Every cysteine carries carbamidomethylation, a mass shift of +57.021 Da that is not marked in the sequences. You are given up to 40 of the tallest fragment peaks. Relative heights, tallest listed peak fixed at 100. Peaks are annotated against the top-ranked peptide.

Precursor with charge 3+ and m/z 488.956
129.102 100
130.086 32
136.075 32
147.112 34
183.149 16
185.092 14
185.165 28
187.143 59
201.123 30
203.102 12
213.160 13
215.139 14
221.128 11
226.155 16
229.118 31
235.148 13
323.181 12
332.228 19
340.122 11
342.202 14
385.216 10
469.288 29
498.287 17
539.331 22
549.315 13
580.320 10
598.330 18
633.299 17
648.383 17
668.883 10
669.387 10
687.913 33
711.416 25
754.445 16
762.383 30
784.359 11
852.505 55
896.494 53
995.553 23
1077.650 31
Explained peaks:
ion	m/z
y1-H2O	129.102
y1-NH3	130.086
y1	147.112
y4 2+	235.148
internal HGK	323.181
y3	332.228
internal LDL	342.202
y4	469.288
y9 2+	498.287
y5-H2O	580.320
y5	598.330
y12 2+	668.883
y12 2+ isotope	669.387
y6	711.416
b7	754.445
y8	896.494
y9	995.553
Sequence: KLDLVGQLEHGKK
Est. probability: 0.99
PTMs: none
Molecular formula: C65H113N19O19
Calculated mass: 1463.8460 Da
Explained intensity: 45%
Bond coverage: 8 of 12
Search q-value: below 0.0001
Measured neutral mass: 1463.846 Da
Order not fixed by the main ion series: L2-L4, G6-Q7, G11-K12

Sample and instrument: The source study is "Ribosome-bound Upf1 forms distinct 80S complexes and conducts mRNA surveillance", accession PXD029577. Origin (species): Saccharomyces cerevisiae. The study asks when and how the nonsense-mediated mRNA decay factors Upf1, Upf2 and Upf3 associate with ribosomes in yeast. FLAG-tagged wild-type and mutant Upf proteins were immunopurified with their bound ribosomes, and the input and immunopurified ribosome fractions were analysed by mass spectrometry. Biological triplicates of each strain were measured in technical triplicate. Conditions of this sample: method: Orbitrap Fusion Lumos, C-terminal FLAG tag dataset. Digest: trypsin.